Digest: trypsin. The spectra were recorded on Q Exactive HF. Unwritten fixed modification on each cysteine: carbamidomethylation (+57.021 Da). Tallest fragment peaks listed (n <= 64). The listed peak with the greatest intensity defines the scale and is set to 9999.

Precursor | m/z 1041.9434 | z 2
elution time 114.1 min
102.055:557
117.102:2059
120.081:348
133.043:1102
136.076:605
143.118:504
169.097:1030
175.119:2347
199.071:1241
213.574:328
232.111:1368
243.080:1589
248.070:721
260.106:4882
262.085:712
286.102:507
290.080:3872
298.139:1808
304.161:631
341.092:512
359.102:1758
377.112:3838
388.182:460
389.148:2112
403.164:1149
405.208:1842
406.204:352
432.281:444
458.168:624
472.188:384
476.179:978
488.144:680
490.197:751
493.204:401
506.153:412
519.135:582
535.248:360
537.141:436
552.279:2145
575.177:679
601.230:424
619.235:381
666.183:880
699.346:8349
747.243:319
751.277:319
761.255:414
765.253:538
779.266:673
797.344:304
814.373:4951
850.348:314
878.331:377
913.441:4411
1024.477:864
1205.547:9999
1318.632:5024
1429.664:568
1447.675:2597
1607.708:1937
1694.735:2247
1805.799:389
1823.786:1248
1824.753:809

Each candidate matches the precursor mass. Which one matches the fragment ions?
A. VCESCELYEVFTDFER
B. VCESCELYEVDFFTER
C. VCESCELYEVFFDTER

Choice B, VCESCELYEVDFFTER.

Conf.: firm, 99%
Labelled peaks:
imm E: 102.055
imm F: 120.081
imm C(cam): 133.043
imm Y: 136.076
y1: 175.119
a2: 232.111
int(SC): 248.070
b2: 260.106
int(CE-28): 262.085
int(CE): 290.080
y2: 304.161
int(CES-18): 359.102
int(CES): 377.112
y3-17: 388.182
b3: 389.148
int(CEL): 403.164
y3: 405.208
b4-18: 458.168
b4: 476.179
int(SCEL): 490.197
int(ESCE): 506.153
y4-17: 535.248
int(CESC): 537.141
y4: 552.279
y5: 699.346
b6-18: 747.243
b6: 765.253
y6-17: 797.344
y6: 814.373
a7: 850.348
b7: 878.331
y7: 913.441
y8-18: 1024.477
y9: 1205.547
y10: 1318.632
y11-18: 1429.664
y11: 1447.675
y12: 1607.708
y13: 1694.735
y14: 1823.786